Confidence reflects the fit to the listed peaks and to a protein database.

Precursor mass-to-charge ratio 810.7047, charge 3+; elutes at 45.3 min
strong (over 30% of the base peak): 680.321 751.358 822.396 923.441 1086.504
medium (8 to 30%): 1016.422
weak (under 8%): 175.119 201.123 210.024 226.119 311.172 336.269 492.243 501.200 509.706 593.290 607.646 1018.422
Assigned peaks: [(175.119, "y1+"), (201.123, "internal SL"), (226.119, "internal PAG"), (311.172, "b4+"), (492.243, "y4+"), (593.290, "y5+"), (680.321, "y6+"), (751.358, "y7+"), (822.396, "y8+"), (923.441, "y9+"), (1016.422, "b11+"), (1086.504, "y10+")]
ID: AAAPAGC(cam)C(cam)SGIQSLYTAASTTTDR (prob. 0.90)
Theoretical neutral mass: 2429.0951 Da
Precursor error: -1.2 ppm
Bond coverage: 10 of 23
Residues the ladder does not order: A1-P4, A5-I11, Q12-L14, T21-D23

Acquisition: The peptides come from proteins digested with trypsin. The peptides were measured on Q Exactive.